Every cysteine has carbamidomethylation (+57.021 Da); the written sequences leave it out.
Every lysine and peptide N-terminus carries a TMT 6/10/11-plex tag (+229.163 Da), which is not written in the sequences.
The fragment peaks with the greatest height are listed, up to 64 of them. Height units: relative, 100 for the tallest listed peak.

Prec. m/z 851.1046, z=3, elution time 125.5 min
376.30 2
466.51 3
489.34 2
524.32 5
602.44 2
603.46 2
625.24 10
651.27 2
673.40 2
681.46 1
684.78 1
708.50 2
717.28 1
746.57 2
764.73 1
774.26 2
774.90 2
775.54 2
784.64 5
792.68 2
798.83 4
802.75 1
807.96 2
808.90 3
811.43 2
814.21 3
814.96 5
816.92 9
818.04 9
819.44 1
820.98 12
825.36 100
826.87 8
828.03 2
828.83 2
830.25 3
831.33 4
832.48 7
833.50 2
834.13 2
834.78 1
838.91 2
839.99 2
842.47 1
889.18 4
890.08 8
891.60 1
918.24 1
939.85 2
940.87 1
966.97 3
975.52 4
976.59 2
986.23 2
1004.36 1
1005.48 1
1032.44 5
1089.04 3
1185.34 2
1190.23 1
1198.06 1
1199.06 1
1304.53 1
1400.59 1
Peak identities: 376.30 [y1], 489.34 [y2], 602.44 [y3], 673.40 [y4], 466.51 [b7^2], 625.24 [b10^2], 939.85 [b15^2], 975.52 [b16^2]
Proposed peptide: RGTGQSDDSDIWDDTALIK
Estimated confidence: near certain
Formula: C103[13C]8H177N27[15N]2O39; Calculated mass: 2550.2968 Da; Mass error: -1.9 ppm; Intensity explained: 10%; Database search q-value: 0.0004; Order not fixed by the main ion series: R1-D7, D8-D10, I11-T15

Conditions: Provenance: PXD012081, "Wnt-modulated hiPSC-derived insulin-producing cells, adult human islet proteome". Taxonomy: Homo sapiens. Recorded for this sample: run type: fraction series; material: hiPSC-derived pancreatic endocrine cells and adult pancreatic islets (mixed in TMT pool); extract: basic pH reversed-phase peptide fraction. Enzyme: trypsin. Instrument: Orbitrap Fusion; fragmentation: CID. The fragment scans are low resolution (about ±0.5 m/z).